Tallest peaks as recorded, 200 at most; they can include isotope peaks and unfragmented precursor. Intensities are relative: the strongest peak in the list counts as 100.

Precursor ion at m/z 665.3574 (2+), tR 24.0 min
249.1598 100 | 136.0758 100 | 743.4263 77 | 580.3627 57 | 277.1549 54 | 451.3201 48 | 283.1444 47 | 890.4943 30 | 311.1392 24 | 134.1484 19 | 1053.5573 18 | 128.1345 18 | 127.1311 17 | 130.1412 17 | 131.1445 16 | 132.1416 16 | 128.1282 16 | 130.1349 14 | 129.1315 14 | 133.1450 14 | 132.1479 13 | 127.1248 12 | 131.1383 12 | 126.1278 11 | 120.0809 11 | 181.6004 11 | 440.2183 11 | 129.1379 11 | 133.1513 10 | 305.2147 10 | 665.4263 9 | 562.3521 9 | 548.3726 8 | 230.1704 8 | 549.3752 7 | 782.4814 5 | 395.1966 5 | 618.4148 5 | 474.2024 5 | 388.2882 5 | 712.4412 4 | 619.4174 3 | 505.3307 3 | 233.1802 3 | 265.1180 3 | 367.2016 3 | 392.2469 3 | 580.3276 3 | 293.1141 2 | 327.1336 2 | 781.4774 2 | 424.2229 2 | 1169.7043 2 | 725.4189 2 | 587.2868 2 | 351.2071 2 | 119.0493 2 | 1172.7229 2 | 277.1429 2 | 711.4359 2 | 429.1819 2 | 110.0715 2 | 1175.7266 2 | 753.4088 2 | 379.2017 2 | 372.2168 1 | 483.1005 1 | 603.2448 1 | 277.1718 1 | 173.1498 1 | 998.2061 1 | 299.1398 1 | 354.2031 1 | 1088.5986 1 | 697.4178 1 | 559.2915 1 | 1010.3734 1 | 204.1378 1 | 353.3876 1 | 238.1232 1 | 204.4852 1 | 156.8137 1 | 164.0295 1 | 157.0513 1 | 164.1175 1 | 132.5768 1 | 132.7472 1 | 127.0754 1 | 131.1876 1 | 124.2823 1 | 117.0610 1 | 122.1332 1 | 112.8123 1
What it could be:
1. YIYFYEK(tmtpro) (high, 98%)
Modifications: a TMTpro tag on K7 | Formula: C61[13C]7H93N9[15N]2O16 | Calculated monoisotopic mass: 1328.6977 Da | Precursor mass error: +1.9 ppm | Intensity explained: 86% | Bond coverage: 5 of 6
Fragment assignments: 249.1598 a2+, 136.0758 imm. Y, 743.4263 y3+, 580.3627 y2+, 277.1549 b2+, 451.3201 y1+, 283.1444 int. YF-CO, 890.4943 y4+, 311.1392 int. YF, 134.1484 reporter ion, 1053.5573 y5+, 128.1345 reporter ion, 127.1311 reporter ion, 130.1412 reporter ion, 131.1445 reporter ion, 132.1416 reporter ion, 128.1282 reporter ion, 130.1349 reporter ion, 129.1315 reporter ion, 133.1450 reporter ion, 132.1479 reporter ion, 127.1248 reporter ion, 131.1383 reporter ion, 126.1278 reporter ion, 120.0809 imm. F, 440.2183 b3+, 129.1379 reporter ion, 133.1513 reporter ion, 305.2147 cleaved tag, 562.3521 y2-H2O+, 474.2024 int. YFY, 265.1180 int. YE-CO, 293.1141 int. YE, 424.2229 int. IYF, 725.4189 y3-H2O+, 587.2868 b4+, 603.2448 int. YFYE, 559.2915 a4+

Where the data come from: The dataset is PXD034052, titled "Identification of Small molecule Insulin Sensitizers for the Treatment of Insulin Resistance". The material is from Mus musculus. Conditions of this sample: multiplex: pooled TMTpro-16plex channels of mixed experimental conditions. Proteins were subjected to digestion with trypsin. Recorded with HCD fragmentation (instrument: Orbitrap Eclipse).